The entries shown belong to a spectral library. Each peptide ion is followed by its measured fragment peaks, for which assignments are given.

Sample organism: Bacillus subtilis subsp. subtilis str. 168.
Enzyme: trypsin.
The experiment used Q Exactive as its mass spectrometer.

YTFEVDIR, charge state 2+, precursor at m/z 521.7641
119.050	6	?
120.081	40	immonium F
129.103	14	?
130.086	5	?
136.076	88	immonium Y
138.092	7	?
143.118	5	?
147.113	7	?
157.097	6	?
157.134	9	?
158.092	4	y1-NH3
167.056	10	?
175.088	4	?
175.119	18	y1
183.113	11	?
186.089	8	?
192.070	5	?
192.102	56	?
201.124	8	?
202.087	7	?
211.836	5	?
221.129	11	?
237.123	43	a2
247.108	11	b2-H2O
249.127	4	?
263.140	15	?
265.119	13	b2
274.188	100	?
291.135	7	?
299.062	37	?
301.060	27	?
389.214	10	?
394.177	5	b3-H2O
417.036	6	?
488.281	20	?
631.342	26	y5
632.334	4	?
662.387	5	?
778.410	53	y6
879.452	15	y7
How sure: 0.98

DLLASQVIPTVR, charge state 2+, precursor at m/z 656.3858
101.071	32	immonium Q
102.055	10	?
110.071	11	?
116.071	13	?
120.081	42	?
129.066	17	?
129.103	28	?
136.076	96	?
147.113	12	?
157.134	21	internal LA-CO
173.127	10	?
175.119	23	y1
185.129	12	internal LA
186.752	9	?
192.069	100	?
201.123	90	a2
224.040	86	?
229.118	90	b2
240.036	16	?
283.144	11	?
342.203	46	b3
407.036	10	?
472.290	94	y4
585.371	33	y5
684.436	13	y6
699.148	10	?
812.507	24	y7
899.528	66	y8
970.568	48	y9
How sure: 0.99